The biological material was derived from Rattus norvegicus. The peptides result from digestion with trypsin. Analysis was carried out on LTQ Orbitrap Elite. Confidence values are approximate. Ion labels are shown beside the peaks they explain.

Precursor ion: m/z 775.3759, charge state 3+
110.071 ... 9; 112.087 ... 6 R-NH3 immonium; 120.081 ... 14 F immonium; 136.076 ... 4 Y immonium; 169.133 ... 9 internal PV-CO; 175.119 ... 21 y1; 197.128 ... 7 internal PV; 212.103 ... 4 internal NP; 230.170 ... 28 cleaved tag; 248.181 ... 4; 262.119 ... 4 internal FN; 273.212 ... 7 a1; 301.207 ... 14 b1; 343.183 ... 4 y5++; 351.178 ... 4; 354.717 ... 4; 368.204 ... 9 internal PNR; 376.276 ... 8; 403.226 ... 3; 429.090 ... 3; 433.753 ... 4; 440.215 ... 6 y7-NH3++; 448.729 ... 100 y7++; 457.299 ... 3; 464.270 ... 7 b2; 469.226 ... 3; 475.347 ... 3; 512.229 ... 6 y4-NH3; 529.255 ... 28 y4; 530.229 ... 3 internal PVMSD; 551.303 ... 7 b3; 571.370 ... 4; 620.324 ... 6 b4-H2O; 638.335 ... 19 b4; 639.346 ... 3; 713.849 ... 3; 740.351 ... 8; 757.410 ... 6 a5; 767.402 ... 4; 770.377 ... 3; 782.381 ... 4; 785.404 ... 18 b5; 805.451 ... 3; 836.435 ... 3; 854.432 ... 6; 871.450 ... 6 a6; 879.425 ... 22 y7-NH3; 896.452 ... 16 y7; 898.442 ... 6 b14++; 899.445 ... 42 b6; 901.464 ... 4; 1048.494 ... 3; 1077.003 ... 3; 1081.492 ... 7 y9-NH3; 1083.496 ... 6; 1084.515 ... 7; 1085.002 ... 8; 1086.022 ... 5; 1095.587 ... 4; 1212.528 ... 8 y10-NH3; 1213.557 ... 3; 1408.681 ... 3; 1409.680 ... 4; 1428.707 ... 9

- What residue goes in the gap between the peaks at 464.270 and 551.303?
  gap=87.033; residue=serine (S); residue mass=87.032

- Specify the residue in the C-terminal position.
  The residue is arginine (R).

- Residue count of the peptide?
  18 residues.

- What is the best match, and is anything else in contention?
  (+229.16)-AYSSFNPVMSDPNRPPC(+57.02)R - 99%

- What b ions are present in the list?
  b1, b2, b3, b4, b5, b6 and b14.

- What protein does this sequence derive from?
  Carboxypeptidase E (Cpe, P15087), residues 284 to 301.

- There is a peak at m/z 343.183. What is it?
  Ion y5++ is the peak at m/z 343.183: the last 5 residues (RPPCR), charge 2+.